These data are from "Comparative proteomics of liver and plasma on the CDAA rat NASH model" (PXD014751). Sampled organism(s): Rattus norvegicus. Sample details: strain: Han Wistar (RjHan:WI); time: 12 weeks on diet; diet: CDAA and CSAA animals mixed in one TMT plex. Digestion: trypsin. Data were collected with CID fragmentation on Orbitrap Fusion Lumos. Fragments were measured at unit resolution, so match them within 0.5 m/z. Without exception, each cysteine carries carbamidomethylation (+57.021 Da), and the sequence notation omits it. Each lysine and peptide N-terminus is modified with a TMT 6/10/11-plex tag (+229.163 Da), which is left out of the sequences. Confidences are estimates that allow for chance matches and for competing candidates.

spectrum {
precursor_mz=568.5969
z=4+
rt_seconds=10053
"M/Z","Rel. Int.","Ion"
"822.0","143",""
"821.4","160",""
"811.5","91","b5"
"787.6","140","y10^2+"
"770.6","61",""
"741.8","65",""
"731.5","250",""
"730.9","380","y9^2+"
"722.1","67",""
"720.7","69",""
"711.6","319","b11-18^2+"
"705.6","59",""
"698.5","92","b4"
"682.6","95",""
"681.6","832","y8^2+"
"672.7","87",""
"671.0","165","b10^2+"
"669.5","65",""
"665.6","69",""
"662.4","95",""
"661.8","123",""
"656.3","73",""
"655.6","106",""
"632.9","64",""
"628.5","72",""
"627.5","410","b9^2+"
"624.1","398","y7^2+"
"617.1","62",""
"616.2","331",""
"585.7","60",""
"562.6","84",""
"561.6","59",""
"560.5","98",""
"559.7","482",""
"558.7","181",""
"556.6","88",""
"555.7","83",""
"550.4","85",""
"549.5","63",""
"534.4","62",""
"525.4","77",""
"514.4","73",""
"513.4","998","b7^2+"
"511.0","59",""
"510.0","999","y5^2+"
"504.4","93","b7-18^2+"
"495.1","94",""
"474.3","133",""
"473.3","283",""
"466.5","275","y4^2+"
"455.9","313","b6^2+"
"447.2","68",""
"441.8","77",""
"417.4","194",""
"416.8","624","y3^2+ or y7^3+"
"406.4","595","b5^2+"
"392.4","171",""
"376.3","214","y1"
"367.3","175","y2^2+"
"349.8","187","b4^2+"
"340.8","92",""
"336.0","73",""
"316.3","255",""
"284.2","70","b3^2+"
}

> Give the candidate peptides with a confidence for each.
LHSMIVDLDSVVKK
How sure: confident

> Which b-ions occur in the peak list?
b3, b4, b5, b6, b7, b9 and b10.

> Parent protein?
MICOS complex subunit Mic60 (Immt, Q3KR86), residues 283 to 296.

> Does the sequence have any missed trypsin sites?
Cleavage was missed after K13, for a total of 1.

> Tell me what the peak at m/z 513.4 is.
Assignment for m/z 513.4: b7^2+, i.e. the first 7 residues (LHSMIVD), charge 2+.